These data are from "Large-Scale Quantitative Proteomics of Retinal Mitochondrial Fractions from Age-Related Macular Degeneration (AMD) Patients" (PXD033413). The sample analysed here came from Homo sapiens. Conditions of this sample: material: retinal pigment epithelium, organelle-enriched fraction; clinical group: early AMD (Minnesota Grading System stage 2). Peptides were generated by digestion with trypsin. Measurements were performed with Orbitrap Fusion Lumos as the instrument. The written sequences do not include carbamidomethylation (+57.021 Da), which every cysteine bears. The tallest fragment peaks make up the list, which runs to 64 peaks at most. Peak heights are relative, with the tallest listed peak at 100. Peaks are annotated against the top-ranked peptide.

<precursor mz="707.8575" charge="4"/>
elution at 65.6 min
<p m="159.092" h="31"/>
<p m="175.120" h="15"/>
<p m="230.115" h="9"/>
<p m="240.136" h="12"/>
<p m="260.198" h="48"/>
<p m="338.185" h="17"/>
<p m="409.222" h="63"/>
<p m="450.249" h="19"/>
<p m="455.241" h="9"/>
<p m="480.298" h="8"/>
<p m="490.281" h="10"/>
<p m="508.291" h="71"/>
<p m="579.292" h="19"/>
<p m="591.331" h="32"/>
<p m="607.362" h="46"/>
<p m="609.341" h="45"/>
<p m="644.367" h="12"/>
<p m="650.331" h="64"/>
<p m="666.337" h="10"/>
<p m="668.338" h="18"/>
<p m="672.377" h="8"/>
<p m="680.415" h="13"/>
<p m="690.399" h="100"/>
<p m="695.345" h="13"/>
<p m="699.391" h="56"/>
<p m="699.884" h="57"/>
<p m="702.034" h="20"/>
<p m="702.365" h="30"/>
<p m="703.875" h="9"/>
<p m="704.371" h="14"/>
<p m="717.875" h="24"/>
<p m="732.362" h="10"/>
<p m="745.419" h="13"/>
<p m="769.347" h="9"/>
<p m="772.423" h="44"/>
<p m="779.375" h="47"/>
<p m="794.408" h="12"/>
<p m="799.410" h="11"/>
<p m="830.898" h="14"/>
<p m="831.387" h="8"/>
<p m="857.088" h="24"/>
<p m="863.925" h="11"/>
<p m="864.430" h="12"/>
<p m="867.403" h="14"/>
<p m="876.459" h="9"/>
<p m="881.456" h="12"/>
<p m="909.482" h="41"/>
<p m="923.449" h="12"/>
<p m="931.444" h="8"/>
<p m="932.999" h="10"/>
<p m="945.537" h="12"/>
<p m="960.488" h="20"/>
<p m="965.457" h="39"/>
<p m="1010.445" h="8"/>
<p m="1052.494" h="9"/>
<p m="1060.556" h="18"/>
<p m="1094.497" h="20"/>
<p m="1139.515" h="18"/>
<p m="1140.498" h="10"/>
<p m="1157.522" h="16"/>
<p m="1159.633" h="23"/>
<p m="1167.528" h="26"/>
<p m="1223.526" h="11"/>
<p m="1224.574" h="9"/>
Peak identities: 260.198 is y2 +IK, 960.488 is y18²⁺, 644.367 is b6, 772.423 is b7 +Q, 909.482 is b8 +H, 455.241 is b8²⁺, 668.338 is b14²⁺, 717.875 is b15²⁺ +V, 799.410 is b16²⁺ +Y, 863.925 is b17²⁺ +E, 857.088 is b24³⁺, 864.430 is b17²⁺ 13C
Candidates:
1. RLVSGMQHPGSAGGVYETTQHFIDIK [probable, 90%]
Modifications: none | Elemental formula: C124H194N36O38S | Precursor error: -2.3 ppm | Cleavages seen: 8 of 25 | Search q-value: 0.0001 | Taxon: Homo sapiens | Precursor neutral mass: 2827.401 Da | Termini: one end was not made by the enzyme | Order not shown by the fragments: R1-M6, P9-G14, T18-D24, I25-K26